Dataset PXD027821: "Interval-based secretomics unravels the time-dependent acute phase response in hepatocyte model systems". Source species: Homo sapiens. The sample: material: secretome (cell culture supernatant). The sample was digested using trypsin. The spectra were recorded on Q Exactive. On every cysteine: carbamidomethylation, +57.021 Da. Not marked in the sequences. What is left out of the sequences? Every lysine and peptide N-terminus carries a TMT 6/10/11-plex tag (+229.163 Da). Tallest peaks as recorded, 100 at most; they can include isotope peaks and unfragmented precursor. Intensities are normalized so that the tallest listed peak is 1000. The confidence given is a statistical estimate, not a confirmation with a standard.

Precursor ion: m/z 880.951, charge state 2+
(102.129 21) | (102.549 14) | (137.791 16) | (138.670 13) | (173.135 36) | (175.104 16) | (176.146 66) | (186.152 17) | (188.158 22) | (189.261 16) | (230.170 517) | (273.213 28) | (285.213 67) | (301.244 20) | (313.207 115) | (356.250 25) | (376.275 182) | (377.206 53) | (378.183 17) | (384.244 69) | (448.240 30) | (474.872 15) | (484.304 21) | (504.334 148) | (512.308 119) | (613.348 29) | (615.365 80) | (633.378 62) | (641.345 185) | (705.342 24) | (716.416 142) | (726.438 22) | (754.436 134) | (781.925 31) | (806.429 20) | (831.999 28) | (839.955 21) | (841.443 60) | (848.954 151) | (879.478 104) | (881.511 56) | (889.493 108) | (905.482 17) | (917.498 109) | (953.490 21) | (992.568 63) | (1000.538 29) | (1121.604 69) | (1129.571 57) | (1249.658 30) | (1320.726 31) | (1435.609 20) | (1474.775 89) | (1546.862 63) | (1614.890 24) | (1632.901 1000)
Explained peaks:
* 376.275 = y1 +K
* 504.334 = y2 +Q
* 633.378 = y3 +E
* 377.206 = b1 +M[Oxidation]
* 448.240 = b2 +A
* 705.342 = b4 +QE
* 615.365 = y3-18
* 716.416 = y4-64
* 879.478 = y5-64
* 1121.604 = y7-64
* 1249.658 = y8-64
* 384.244 = b2-64
* 641.345 = b4-64
* 917.498 = b6-64
* 848.954 = precursor-64^2
* 230.170 = tag ion
Sequence: M[Oxidation]AQELYM[Oxidation]EQK (90%)
Elemental formula: C70[13C]8H127N15[15N]2O24S2; Calculated monoisotopic mass: 1759.8890 Da; Explained intensity: 43%; Bonds covered: 6 of 9; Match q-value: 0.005; Protein's organism: Homo sapiens; Observed mass: 1759.887 Da; Residues whose order the peaks leave open: Q3-E4, L5-M7